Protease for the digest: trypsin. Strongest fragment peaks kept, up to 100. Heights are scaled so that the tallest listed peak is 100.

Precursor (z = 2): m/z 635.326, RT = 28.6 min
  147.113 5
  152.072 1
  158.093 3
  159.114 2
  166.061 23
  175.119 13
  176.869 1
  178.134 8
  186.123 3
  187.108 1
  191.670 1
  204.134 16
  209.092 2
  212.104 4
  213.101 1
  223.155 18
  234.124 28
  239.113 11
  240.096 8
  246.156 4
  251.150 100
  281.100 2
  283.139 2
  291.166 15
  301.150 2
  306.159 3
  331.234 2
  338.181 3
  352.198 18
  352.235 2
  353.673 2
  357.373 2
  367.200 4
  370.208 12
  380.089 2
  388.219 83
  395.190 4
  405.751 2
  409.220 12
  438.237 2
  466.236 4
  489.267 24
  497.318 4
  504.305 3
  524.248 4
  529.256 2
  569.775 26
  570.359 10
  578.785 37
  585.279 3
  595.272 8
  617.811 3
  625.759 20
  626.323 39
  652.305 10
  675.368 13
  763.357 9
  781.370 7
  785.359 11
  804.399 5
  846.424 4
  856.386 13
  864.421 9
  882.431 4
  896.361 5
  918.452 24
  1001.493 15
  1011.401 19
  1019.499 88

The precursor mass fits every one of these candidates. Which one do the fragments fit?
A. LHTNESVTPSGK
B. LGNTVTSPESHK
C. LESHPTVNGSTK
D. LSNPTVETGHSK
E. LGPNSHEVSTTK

Answer: A

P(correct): 99%
Annotated peaks:
147.113	y1
186.123	y2-H2O
187.108	y2-NH3
204.134	y2
223.155	a2
239.113	internal HT
251.150	b2
291.166	y3
338.181	y7++
352.198	b3
370.208	y4-H2O
388.219	y4
466.236	b4
489.267	y5
569.775	y11-H2O++
578.785	y11++
626.323	precursor-H2O++
675.368	y7
804.399	y8
864.421	b8-H2O
882.431	b8
918.452	y9
1001.493	y10-H2O
1019.499	y10
Likely also present: QQDDEQDYAR [z=2] - y1 175.119, y2 246.156, y3 409.220, y4 524.248, y5 652.305, y8 1011.401